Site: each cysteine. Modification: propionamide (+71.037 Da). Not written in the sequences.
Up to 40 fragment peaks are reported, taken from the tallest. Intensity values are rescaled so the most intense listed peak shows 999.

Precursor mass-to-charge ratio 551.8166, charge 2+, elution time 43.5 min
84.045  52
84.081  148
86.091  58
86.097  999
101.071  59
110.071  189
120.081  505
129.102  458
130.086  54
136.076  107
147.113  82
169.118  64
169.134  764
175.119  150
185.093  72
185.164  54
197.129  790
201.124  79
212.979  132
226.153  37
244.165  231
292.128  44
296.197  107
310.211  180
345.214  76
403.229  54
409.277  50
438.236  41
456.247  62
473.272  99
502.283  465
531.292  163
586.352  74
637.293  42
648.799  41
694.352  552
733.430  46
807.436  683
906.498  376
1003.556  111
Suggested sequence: VPVLYQVER (confidence 0.99)
Molecular formula: C51H83N13O14
Theoretical neutral mass: 1101.6182 Da
Precursor mass error: +0.4 ppm
Explained intensity: 68%
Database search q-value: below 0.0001
Precursor neutral mass: 1101.619 Da
Peak labels:
84.045  52 E-H2O immonium
84.081  148 ?
86.091  58 ?
86.097  999 L/I immonium
101.071  59 Q immonium
110.071  189 ?
120.081  505 ?
129.102  458 ?
130.086  54 ?
136.076  107 Y immonium
147.113  82 ?
169.118  64 ?
169.134  764 a2
175.119  150 y1
185.093  72 ?
185.164  54 ?
197.129  790 b2
201.124  79 ?
212.979  132 ?
226.153  37 ?
244.165  231 ?
292.128  44 internal YQ
296.197  107 b3
310.211  180 internal PVL
345.214  76 ?
403.229  54 y3
409.277  50 b4
438.236  41 ?
456.247  62 ?
473.272  99 ?
502.283  465 y8 2+
531.292  163 y4
586.352  74 ?
637.293  42 ?
648.799  41 ?
694.352  552 y5
733.430  46 ?
807.436  683 y6
906.498  376 y7
1003.556  111 y8

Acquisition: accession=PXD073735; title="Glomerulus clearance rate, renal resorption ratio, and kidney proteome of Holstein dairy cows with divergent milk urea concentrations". Derived from Bos taurus. Sample details: strain: German Holstein; material: kidney cortex and medulla; medium: total mixed ration, 15% crude protein. The sample was digested using trypsin. Acquisition instrument: Q Exactive HF.